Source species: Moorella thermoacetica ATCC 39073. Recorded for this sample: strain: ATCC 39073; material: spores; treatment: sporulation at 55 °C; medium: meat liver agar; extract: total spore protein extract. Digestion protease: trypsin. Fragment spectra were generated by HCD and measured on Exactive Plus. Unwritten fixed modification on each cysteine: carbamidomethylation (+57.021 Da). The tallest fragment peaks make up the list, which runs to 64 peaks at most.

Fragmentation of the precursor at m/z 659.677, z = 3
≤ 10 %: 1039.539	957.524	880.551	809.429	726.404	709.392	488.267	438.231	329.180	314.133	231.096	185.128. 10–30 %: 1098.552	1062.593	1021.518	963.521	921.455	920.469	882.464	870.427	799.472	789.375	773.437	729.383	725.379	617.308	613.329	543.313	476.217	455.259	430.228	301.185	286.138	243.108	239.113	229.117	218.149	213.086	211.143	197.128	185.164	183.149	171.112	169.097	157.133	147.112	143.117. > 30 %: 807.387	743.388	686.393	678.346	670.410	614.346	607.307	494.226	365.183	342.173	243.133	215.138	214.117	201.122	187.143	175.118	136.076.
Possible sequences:
  VNQIGTLTETLEAIEM(+15.99)AK - 0.99
Mods: oxidation on M16; Elemental formula: C84H145N21O31S; Intensity explained: 69%; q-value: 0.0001; Neutral mass: 1976.009 Da; Residues whose order the peaks leave open: V1-N2, G5-T6, T8-E9
Peak annotations: [(678.35, "y6"), (807.39, "y7"), (201.12, "y2-NH3"), (494.23, "y4"), (743.39, "y7-CH4SO"), (342.17, "b3"), (607.31, "y5"), (614.35, "y6-CH4SO"), (365.18, "y3"), (187.14, "internal-TL-CO"), (214.12, "b2"), (215.14, "internal-TL"), (243.13, "internal-LE"), (920.47, "y8"), (543.31, "y5-CH4SO"), (617.31, "y11-H2O(2+)"), (218.15, "y2"), (147.11, "y1"), (430.23, "y4-CH4SO"), (476.22, "y4-H2O"), (1021.52, "y9"), (789.38, "y7-H2O"), (197.13, "internal-TL-H2O"), (301.19, "y3-CH4SO"), (455.26, "b4"), (213.09, "internal-TE-H2O"), (143.12, "internal-IG-CO"), (157.13, "internal-AI-CO"), (171.11, "internal-IG"), (243.11, "internal-NQ"), (613.33, "b6"), (882.46, "y16(2+)"), (957.52, "y9-CH4SO"), (1039.54, "b10-H2O"), (185.13, "internal-AI"), (726.40, "b7"), (709.39, "b7-NH3"), (231.10, "internal-TE"), (809.43, "y15-H2O(2+)"), (438.23, "b4-NH3")]